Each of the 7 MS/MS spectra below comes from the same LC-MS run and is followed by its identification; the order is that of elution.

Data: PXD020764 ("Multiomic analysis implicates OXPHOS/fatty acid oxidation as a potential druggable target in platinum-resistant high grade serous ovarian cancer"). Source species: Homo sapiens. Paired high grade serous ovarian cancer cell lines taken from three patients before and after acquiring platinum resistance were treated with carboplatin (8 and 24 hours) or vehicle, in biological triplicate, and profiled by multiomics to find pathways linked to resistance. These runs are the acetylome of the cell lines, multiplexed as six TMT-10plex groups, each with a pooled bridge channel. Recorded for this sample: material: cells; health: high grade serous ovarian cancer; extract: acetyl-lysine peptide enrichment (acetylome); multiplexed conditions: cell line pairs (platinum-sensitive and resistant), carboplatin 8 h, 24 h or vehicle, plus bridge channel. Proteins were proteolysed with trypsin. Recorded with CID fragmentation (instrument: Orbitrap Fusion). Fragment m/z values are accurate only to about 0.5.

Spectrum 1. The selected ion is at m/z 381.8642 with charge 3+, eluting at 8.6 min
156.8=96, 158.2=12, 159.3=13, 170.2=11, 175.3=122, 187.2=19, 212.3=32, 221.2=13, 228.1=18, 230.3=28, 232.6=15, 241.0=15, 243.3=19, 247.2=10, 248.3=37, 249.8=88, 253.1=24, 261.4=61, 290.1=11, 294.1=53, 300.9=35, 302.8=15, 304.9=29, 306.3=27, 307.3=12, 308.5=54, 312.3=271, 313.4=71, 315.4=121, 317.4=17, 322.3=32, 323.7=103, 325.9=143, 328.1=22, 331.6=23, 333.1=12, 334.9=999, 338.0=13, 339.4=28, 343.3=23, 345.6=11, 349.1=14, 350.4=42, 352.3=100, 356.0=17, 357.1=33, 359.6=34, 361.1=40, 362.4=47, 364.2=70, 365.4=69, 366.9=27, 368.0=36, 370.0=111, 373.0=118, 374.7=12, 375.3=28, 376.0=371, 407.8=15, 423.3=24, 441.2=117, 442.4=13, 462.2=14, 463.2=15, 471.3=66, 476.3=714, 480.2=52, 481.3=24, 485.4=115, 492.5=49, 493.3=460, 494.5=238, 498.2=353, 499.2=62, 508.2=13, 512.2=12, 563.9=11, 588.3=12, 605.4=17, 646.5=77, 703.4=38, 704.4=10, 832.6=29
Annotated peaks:
m/z 175.3: y1 +R
m/z 312.3: y2 +H
m/z 156.8: y2++
m/z 441.2: y3 +E
m/z 498.2: y4 +G
m/z 249.8: y4++
m/z 334.9: y5++ +K(ac)
m/z 361.1: b1 +(tmt)-M
m/z 476.3: b2 +D
m/z 646.5: b3 +K(ac)
m/z 323.7: b3++
m/z 703.4: b4 +G
m/z 352.3: b4++
m/z 832.6: b5 +E
m/z 485.4: b6++ +H
m/z 423.3: y3-H2O
m/z 325.9: y5-H2O++
m/z 376.0: precursor-H2O+++
m/z 442.4: y3 isotope
m/z 499.2: y4 isotope
m/z 704.4: b4 isotope
Candidate sequences:
- (tmt)-MDK(ac)GEHR (secure)
PTMs: a TMT 6/10/11-plex tag on the N-terminus and acetylation on K3
Formula: C44[13C]4H79N14[15N]O15S
Calculated monoisotopic mass: 1142.5705 Da
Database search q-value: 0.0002
Residues whose order the peaks leave open: none

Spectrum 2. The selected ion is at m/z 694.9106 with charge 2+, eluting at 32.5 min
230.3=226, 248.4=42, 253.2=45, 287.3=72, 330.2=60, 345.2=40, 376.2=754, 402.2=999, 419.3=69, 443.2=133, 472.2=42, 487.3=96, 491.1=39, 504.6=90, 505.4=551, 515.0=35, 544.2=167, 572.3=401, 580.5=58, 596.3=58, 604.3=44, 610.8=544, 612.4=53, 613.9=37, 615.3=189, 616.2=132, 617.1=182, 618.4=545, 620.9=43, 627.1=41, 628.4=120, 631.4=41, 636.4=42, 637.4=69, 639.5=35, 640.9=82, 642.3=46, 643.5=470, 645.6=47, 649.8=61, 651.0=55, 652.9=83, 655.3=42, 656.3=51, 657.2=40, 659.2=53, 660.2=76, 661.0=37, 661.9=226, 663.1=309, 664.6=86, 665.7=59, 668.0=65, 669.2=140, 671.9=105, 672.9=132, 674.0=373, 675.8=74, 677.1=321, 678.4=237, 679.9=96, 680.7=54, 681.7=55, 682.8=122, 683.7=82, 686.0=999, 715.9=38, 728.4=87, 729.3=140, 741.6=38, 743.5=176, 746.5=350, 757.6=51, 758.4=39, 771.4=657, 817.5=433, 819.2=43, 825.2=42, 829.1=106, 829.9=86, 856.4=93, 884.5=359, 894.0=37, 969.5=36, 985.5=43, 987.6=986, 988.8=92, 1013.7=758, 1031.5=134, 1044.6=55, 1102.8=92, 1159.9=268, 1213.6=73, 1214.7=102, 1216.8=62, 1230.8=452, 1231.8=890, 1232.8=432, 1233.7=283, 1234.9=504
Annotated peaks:
m/z 376.2: y1 +K(tmt)
m/z 505.4: y2 +E
m/z 618.4: y3 +I
m/z 746.5: y4 +Q
m/z 817.5: y5 +A
m/z 987.6: y6 +K(ac)
m/z 402.2: b2 +(tmt)-GD
m/z 572.3: b3 +K(ac)
m/z 771.4: b5 +AQ
m/z 884.5: b6 +I
m/z 1013.7: b7 +E
m/z 487.3: y2-H2O
m/z 728.4: y4-H2O
m/z 729.3: y4-NH3
m/z 969.5: y6-H2O
m/z 544.2: a3
m/z 615.3: a4
m/z 985.5: a7
m/z 686.0: precursor-H2O++
Candidate sequences:
- (tmt)-GDK(ac)AQIEK(tmt) (secure)
PTMs: a TMT 6/10/11-plex tag on the N-terminus, acetylation on K3 and a TMT 6/10/11-plex tag on K8
Formula: C55[13C]8H107N13[15N]2O19
Calculated monoisotopic mass: 1387.8077 Da
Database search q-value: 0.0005
Residues whose order the peaks leave open: G1-D2

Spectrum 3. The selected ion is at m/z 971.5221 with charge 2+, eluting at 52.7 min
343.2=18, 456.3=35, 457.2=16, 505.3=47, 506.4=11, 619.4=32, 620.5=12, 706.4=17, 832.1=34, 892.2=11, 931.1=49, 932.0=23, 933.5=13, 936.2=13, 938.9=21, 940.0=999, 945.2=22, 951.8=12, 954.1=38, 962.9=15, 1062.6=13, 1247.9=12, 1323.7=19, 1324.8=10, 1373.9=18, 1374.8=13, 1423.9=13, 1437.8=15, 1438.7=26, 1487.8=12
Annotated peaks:
m/z 505.3: y2 +EK(tmt)
m/z 456.3: b2 +(tmt)-LI
m/z 619.4: b3 +Y
m/z 706.4: b4 +S
m/z 933.5: b6 +GK(ac)
m/z 1437.8: b10
m/z 506.4: y2 isotope
Candidate sequences:
- (tmt)-LIYSGK(ac)QM(ox)NDEK(tmt) (probable)
PTMs: a TMT 6/10/11-plex tag on the N-terminus, acetylation on K6, oxidation on M8 and a TMT 6/10/11-plex tag on K12
Formula: C79[13C]8H142N18[15N]2O27S
Calculated monoisotopic mass: 1941.0283 Da
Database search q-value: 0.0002
Residues whose order the peaks leave open: L1-I2, G5-K6, Q7-D10, E11-K12

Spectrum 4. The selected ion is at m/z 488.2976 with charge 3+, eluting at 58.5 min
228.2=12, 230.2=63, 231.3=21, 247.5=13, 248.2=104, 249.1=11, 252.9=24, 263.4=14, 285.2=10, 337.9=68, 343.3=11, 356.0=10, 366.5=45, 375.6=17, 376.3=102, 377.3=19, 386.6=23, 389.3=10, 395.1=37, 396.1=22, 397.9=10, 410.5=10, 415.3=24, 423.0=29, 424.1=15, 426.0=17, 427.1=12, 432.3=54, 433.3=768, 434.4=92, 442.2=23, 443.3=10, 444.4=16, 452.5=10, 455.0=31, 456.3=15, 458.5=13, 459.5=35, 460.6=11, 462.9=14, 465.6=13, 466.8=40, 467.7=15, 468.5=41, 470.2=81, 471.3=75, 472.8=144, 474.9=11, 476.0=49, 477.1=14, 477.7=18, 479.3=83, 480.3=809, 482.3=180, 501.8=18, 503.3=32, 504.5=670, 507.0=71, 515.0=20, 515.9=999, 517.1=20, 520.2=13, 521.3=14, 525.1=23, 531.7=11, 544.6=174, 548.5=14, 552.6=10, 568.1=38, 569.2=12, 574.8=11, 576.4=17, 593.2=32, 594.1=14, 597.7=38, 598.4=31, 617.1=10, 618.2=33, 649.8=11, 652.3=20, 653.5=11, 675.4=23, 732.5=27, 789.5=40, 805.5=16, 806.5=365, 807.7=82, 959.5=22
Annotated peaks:
m/z 376.3: y1 +K(tmt)
m/z 433.3: y2 +G
m/z 504.5: y3 +A
m/z 252.9: y3++
m/z 366.5: y5++ +GK(ac)
m/z 675.4: b5
m/z 732.5: b6 +G
m/z 789.5: b7 +G
m/z 959.5: b8 +K(ac)
m/z 480.3: b8++
m/z 515.9: b9++ +A
m/z 544.6: b10++ +G
m/z 482.3: precursor-H2O+++
m/z 377.3: y1 isotope
m/z 434.4: y2 isotope
Candidate sequences:
- (tmt)-LFGAGGGK(ac)AGK(tmt) (secure)
PTMs: a TMT 6/10/11-plex tag on the N-terminus, acetylation on K8 and a TMT 6/10/11-plex tag on K11
Formula: C61[13C]8H113N15[15N]2O17
Calculated monoisotopic mass: 1461.8709 Da
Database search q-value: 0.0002
Residues whose order the peaks leave open: L1-G5

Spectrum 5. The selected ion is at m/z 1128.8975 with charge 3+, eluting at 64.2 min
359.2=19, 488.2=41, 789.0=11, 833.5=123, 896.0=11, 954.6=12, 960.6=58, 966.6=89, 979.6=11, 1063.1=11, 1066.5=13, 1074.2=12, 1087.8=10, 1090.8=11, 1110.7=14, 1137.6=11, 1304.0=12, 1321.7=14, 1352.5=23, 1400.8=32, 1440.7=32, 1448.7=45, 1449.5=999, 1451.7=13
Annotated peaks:
m/z 1066.5: y9
m/z 1137.6: y10 +A
m/z 1400.8: y27++
m/z 1449.5: y28++ +P
m/z 359.2: b4
m/z 488.2: b5 +E
m/z 960.6: y28-H2O+++
Candidate sequences:
- (ac)-SSAAEPPPPPPPESAPSK(ac)PAASIASGGSNSSNK(tmt) (probable)
PTMs: acetylation on the N-terminus, acetylation on K18 and a TMT 6/10/11-plex tag on K33
Formula: C142[13C]4H231N38[15N]O53
Calculated monoisotopic mass: 3383.6684 Da
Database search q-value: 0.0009
Residues whose order the peaks leave open: S1-A4, P7-I23, S25-K33

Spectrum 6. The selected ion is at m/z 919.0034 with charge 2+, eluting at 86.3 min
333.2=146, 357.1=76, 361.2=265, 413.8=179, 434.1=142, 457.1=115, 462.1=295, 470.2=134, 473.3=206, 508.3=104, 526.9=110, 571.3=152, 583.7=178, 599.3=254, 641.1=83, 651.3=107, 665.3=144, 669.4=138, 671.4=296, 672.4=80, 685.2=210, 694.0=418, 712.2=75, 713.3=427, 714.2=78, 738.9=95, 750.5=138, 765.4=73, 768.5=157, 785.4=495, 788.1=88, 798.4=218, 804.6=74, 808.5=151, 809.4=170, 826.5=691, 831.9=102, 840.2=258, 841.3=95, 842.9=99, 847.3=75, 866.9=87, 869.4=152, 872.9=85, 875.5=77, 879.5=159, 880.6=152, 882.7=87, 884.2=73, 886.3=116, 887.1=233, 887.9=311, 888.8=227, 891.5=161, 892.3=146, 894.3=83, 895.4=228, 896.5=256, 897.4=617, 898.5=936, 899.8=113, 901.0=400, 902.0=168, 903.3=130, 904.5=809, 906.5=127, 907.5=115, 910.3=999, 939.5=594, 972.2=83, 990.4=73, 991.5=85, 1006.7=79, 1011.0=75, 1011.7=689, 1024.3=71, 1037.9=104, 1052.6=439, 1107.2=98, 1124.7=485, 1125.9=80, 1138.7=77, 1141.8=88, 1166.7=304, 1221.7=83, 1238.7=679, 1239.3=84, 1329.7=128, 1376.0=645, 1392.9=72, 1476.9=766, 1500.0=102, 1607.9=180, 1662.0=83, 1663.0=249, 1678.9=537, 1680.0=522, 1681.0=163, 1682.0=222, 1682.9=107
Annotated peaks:
m/z 508.3: y4
m/z 671.4: y5 +Y
m/z 785.4: y6 +N
m/z 898.5: y7 +L
m/z 1011.7: y8 +L
m/z 1124.7: y9 +L
m/z 1238.7: y10 +N
m/z 1376.0: y11 +H
m/z 1476.9: y12 +T
m/z 738.9: y12++
m/z 361.2: b1 +(tmt)-M
m/z 462.1: b2 +T
m/z 599.3: b3 +H
m/z 713.3: b4 +N
m/z 826.5: b5 +L
m/z 939.5: b6 +L
m/z 1052.6: b7 +L
m/z 1166.7: b8 +N
m/z 1329.7: b9 +Y
m/z 694.0: b10++ +G
m/z 750.5: b11++ +L
m/z 1663.0: b12 +Y
m/z 1221.7: y10-NH3
m/z 808.5: b5-H2O
m/z 809.4: b5-NH3
m/z 333.2: a1
m/z 571.3: a3
m/z 798.4: a5
m/z 1138.7: a8
m/z 910.3: precursor-H2O++
m/z 672.4: y5 isotope
m/z 714.2: b4 isotope
m/z 1125.9: y9 isotope
Candidate sequences:
- (tmt)-MTHNLLLNYGLYR (secure)
PTMs: a TMT 6/10/11-plex tag on the N-terminus
Formula: C81[13C]4H134N21[15N]O21S
Calculated monoisotopic mass: 1835.9919 Da
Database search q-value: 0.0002
Residues whose order the peaks leave open: none

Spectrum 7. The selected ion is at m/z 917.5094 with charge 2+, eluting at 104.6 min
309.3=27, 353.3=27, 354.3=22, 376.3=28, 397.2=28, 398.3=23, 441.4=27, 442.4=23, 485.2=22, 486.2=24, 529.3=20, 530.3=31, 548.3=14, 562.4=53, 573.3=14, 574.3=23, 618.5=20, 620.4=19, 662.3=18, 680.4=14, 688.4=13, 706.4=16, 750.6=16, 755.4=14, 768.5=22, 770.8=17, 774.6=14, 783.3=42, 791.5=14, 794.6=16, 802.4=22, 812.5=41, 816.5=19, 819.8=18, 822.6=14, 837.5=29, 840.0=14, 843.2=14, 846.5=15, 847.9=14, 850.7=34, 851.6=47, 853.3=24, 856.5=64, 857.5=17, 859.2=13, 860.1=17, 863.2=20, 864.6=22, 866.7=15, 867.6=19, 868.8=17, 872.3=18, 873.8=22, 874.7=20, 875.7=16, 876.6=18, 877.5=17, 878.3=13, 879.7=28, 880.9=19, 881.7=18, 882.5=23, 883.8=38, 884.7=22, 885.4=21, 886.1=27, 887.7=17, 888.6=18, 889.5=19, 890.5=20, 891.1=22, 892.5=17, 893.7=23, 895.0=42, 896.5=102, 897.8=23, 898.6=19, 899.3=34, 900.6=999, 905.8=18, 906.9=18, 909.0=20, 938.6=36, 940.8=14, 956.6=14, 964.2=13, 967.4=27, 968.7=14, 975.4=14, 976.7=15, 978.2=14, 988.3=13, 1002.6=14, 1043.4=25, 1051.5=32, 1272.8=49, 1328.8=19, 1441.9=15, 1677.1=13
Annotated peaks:
m/z 376.3: y1 +K(tmt)
m/z 562.4: y3 +SV
m/z 938.6: y6 +FND
m/z 1051.5: y7 +I
m/z 783.3: b4
m/z 896.5: b5 +I
m/z 1043.4: b6 +F
m/z 1272.8: b8 +ND
Candidate sequences:
- (tmt)-YINYIFNDSVK(tmt) (probable)
PTMs: a TMT 6/10/11-plex tag on the N-terminus and a TMT 6/10/11-plex tag on K11
Formula: C81[13C]8H134N16[15N]2O23
Calculated monoisotopic mass: 1833.0078 Da
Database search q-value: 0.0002
Residues whose order the peaks leave open: Y1-Y4, N7-D8, S9-V10